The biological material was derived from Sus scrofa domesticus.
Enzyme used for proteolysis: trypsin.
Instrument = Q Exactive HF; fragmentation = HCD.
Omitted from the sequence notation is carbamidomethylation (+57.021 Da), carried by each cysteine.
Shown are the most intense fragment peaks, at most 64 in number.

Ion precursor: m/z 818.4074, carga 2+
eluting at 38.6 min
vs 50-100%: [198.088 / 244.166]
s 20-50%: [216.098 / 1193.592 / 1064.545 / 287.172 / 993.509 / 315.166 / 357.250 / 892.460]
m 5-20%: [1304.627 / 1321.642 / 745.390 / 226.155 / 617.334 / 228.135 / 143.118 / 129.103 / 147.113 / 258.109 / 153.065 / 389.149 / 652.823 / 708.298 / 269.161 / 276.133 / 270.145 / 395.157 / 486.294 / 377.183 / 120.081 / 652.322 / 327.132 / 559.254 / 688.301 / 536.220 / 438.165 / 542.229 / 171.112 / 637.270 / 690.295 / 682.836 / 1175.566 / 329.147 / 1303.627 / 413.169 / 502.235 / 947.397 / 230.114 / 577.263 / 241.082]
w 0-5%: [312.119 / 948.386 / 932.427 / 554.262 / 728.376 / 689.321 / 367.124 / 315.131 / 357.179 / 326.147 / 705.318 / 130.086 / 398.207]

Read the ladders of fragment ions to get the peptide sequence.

The 2+ precursor ion, m/z 818.4074, has neutral mass 1634.800 Da.

The y ions, taken from the C-terminus, build up from water plus a proton (19.018):
y1 147.113: +128.095 = K
y2 244.166: +97.053 = P
y3 357.250: +113.084 = L/I
y4 486.294: +129.044 = E
y5 617.334: +131.040 = M
y6 745.390: +128.056 = Q
y7 892.460: +147.070 = F
y8 993.509: +101.049 = T
y9 1064.545: +71.036 = A
y10 1193.592: +129.047 = E
y11 1321.642: +128.050 = Q
Delta (MH+ - last y): 314.17 = a gap that fits K + W (order open)

b series, read from the N-terminus, beginning at a proton (1.007):
b(n) 216.098: +215.091 = a gap that fits N + T, or Q + S (order open)
b(n) 315.166: +99.068 = V

So far the sequence reads {215.091}VQEATFQMELPK, with masses in place of the unread parts. L is written for L/I.

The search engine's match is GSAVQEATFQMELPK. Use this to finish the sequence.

The gap of 215.091 is GSA, calculated 215.091.
The whole peptide comes to 1634.797 Da, against 1634.800 measured.

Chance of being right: 0.99
Fragment assignments: imm(F) at 120.081, y1-18 at 129.103, y1-17 at 130.086, AV-28 internal at 143.118, y1 at 147.113, AV internal at 171.112, b3-18 at 198.088, b3 at 216.098, y2-18 at 226.155, VQ internal at 228.135, QE-28 internal at 230.114, y2 at 244.166, QE internal at 258.109, FQ internal at 276.133, a4 at 287.172, b4 at 315.166, QEA internal at 329.147, VQE internal at 357.179, y3 at 357.250, TFQ internal at 377.183, QME internal at 389.149, y4 at 486.294, QMEL internal at 502.235, FQME internal at 536.220, b6-18 at 554.262, y5 at 617.334, y11-18^2 at 652.322, y11-18^2 13C at 652.823, y6 at 745.390, y7 at 892.460, y8 at 993.509, y9 at 1064.545, y10 at 1193.592, y11-18 at 1303.627, y11-17 at 1304.627, y11 at 1321.642